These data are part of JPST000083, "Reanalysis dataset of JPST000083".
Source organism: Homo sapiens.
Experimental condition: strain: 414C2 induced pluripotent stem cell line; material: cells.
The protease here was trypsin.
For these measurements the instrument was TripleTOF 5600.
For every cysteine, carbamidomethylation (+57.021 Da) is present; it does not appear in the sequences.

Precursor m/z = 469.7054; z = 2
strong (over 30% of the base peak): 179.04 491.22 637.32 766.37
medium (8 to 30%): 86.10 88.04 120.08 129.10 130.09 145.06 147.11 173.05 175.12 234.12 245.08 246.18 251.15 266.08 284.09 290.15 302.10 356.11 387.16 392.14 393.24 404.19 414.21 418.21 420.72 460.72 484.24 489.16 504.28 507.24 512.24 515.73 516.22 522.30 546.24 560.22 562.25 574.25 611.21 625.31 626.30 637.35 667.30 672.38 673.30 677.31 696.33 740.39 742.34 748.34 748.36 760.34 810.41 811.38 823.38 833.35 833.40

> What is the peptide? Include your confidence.
DGEDEFVK (confidence 0.99)

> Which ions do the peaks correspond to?
y1 (147.11); y2 (246.18); y4 (522.30); y5 (637.32); y6 (766.37); y7 (823.38); b2 (173.05); b3 (302.10); y1-H2O (129.10); y1-NH3 (130.09); y4-H2O (504.28); y6-H2O (748.34); b3-H2O (284.09); a1 (88.04); a2 (145.06); int(DEF) (392.14); immonium F (120.08)